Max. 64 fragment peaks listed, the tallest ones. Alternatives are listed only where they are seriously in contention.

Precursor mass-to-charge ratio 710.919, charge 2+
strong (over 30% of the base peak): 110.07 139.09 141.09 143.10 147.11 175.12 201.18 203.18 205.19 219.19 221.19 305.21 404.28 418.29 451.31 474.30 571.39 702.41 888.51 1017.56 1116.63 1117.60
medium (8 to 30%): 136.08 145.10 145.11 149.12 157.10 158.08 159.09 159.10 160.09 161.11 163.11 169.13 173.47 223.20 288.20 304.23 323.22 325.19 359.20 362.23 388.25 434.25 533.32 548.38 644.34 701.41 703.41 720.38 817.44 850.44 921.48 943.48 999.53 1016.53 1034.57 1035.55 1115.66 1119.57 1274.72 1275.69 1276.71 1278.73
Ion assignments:
* 175.12 = y1
* 288.20 = y2
* 571.39 = y5
* 888.51 = y8
* 1017.56 = y9
* 404.28 = b1
* 533.32 = b2
* 850.44 = b5
* 921.48 = b6
* 1034.57 = b7
* 999.53 = y9-H2O
* 702.41 = parent-NH3++
Call: [iTRAQ8plex]-VETTDALVIR, 99%
PTMs: an iTRAQ 8-plex tag on the N-terminus | Theoretical neutral mass: 1419.8240 Da | Bond coverage: 7 of 9 | Cleavage: one end was not made by the enzyme | Residues the ladder does not order: T3-D5

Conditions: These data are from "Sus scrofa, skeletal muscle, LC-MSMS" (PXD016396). Species sampled: Sus scrofa domesticus. Conditions of this sample: run type: fraction series; strain: Duroc x Landrace x Large White crossbred; material: longissimus dorsi skeletal muscle; multiplexed diets: control (1.31% lysine), lysine deficiency (0.83% lysine), lysine rescue, pooled reference; fraction: 12. enzyme=trypsin. Setup: Orbitrap Fusion, HCD.